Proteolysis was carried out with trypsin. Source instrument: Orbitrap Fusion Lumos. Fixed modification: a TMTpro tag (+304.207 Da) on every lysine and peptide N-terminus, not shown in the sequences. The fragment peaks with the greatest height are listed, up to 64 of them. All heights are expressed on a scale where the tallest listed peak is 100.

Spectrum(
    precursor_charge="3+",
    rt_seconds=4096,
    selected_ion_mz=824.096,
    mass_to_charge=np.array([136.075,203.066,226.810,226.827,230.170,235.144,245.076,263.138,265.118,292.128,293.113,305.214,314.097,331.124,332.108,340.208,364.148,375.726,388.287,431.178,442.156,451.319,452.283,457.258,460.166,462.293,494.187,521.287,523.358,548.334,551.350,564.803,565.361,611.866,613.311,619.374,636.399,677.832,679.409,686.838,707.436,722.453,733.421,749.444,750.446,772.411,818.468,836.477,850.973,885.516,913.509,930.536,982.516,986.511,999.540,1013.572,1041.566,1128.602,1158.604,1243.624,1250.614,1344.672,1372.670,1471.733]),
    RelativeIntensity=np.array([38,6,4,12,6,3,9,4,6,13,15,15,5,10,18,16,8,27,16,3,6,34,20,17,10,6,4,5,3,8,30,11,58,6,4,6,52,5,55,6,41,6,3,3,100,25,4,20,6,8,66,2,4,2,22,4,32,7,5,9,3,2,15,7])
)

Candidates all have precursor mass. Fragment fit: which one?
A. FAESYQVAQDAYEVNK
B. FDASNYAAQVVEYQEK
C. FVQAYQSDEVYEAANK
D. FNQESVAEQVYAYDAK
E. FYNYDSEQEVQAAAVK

Select C (FVQAYQSDEVYEAANK).

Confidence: secure
Peak identities: 136.075 = Y immonium; 203.066 = internal-SD; 235.144 = internal-VY-CO; 245.076 = internal-DE; 263.138 = internal-VY; 265.118 = internal-YE-CO; 292.128 = internal-YQ; 293.113 = internal-YE; 305.214 = cleaved tag; 314.097 = internal-SDE-H2O; 331.124 = internal-QSD; 332.108 = internal-SDE; 364.148 = internal-YEA; 431.178 = internal-SDEV; 451.319 = y1+; 452.283 = b1+; 460.166 = internal-QSDE; 494.187 = internal-YQSD; 523.358 = a2+; 548.334 = y2-NH3+; 551.350 = b2+; 565.361 = y2+; 619.374 = y3-NH3+; 636.399 = y3+; 679.409 = b3+; 707.436 = y4+; 722.453 = a4+; 733.421 = b4-NH3+; 750.446 = b4+; 818.468 = y5-H2O+; 836.477 = y5+; 885.516 = a5+; 913.509 = b5+; 982.516 = y6-NH3+; 999.540 = y6+; 1013.572 = a6+; 1041.566 = b6+; 1128.602 = b7+; 1243.624 = b8+; 1344.672 = a9+; 1372.670 = b9+; 1471.733 = b10+